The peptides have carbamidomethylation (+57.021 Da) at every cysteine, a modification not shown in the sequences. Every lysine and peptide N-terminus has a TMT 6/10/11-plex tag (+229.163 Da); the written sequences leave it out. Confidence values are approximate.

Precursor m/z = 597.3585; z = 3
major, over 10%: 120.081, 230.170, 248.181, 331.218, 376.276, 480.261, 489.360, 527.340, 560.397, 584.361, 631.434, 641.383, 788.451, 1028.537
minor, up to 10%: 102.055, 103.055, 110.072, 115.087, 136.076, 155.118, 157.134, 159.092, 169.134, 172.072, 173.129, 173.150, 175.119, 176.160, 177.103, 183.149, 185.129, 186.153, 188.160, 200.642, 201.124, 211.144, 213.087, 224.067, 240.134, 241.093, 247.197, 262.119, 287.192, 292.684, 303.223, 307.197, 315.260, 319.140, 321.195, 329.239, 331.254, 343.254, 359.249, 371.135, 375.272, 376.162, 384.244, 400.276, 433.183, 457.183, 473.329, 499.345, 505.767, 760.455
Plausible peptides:
* TPVGGFNGSLAALK	0.99
Precursor mass error: +1.8 ppm
Explained intensity: 74%
Cleavages seen: 9 of 13
Observed mass: 1789.054 Da
Stretches of unproven order: P2-V3, N7-L10
Fragment ions: y1 = 376.276, y2 = 489.360, y3 = 560.397, y4 = 631.434, b1 = 331.218, b3 = 527.340, b4 = 584.361, b5 = 641.383, b6 = 788.451, y1-NH3 = 359.249, b9-H2O = 1028.537, a1 = 303.223, a2 = 400.276, a3 = 499.345, a6 = 760.455, int. LA-CO = 157.134, int. NG = 172.072, int. SL-CO = 173.129, int. LA = 185.129, int. SL = 201.124, int. FN = 262.119, int. GFN = 319.140, int. GGFN = 376.162, Imm-F = 120.081, tag ion = 230.170

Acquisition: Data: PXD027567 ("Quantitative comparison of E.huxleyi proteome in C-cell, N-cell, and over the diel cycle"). The biological material was derived from Emiliania huxleyi. Digest: trypsin. Run on Q Exactive HF, fragmented with HCD.